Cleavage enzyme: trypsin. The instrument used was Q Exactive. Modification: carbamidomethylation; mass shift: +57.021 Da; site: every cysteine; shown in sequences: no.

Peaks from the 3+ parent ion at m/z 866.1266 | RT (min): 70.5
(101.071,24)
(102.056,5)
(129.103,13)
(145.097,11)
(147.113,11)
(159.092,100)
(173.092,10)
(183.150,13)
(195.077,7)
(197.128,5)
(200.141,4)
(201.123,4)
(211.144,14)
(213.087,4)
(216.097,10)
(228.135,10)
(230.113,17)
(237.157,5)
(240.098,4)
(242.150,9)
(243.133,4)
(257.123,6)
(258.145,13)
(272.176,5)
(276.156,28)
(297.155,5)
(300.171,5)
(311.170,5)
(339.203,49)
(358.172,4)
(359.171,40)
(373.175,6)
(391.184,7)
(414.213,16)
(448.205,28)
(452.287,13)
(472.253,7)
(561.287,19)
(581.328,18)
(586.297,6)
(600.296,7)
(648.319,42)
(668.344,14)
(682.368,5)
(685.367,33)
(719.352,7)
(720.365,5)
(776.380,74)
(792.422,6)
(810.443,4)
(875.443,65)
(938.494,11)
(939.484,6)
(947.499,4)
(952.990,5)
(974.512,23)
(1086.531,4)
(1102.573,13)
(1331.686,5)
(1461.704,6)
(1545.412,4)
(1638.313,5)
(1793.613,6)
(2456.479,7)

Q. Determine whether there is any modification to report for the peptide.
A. No, none.

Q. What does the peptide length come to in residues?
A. A total of 24 residues.

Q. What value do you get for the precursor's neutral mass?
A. 2595.358 Da. Working: subtract the proton mass 1.00728 from the m/z, then multiply by 3.

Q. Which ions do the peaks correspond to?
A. 147.113 y1 +K, 276.156 y2 +E, 391.184 y3 +D, 448.205 y4 +G, 561.287 y5 +L, 648.319 y6 +S, 719.352 y7 +A, 776.380 y8 +G, 875.443 y9 +V, 974.512 y10 +V, 1102.573 y11 +Q, 1331.686 y13 +TQ, 173.092 b2 +TA, 359.171 b3 +W, 472.253 b4 +L, 586.297 b5 +N, 685.367 b6 +V, 129.103 y1-H2O, 258.145 y2-H2O, 373.175 y3-H2O, 947.499 y18-H2O++, 668.344 b6-NH3, 145.097 a2, 183.150 int PL-CO, 197.128 int VP, 200.141 int LN-CO, 201.123 int SL, 211.144 int PL, 216.097 int GAS, 228.135 int LN, 230.113 int TQ, 242.150 int LQ, 243.133 int LE, 257.123 int QQ, 272.176 int WL-CO, 300.171 int WL, 311.170 int NVP, 339.203 int PLQ, 358.172 int TQQ, 414.213 int WLN, 452.287 int PLQL, 581.328 int PLQLE, 101.071 Q immonium, 102.056 E immonium, 159.092 W immonium

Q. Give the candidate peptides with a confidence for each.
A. {"TAWLNVPLQLETQQVVGASLGDEK": 0.99}

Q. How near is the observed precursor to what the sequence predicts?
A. Calculated m/z 866.1254 implies an error of +1.4 ppm.

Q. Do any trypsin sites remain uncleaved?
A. No missed sites.